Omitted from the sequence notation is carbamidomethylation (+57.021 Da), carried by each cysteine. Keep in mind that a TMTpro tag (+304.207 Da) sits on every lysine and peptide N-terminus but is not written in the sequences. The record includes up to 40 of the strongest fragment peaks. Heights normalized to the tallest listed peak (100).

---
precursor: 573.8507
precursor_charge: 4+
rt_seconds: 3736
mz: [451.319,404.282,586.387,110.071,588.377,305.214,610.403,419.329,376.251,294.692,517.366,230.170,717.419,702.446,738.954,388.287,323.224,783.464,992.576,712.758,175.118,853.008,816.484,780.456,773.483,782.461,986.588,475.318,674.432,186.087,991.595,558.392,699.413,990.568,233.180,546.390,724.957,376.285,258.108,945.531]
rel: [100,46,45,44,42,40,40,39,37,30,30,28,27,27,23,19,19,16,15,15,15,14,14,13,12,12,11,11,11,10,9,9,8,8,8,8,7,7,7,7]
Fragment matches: no assignments
What it could be: no reliable match
Observed mass: 2291.374 Da

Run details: Organism: Homo sapiens. Cleavage enzyme: trypsin. MS/MS on Orbitrap Exploris 480, fragmentation by HCD.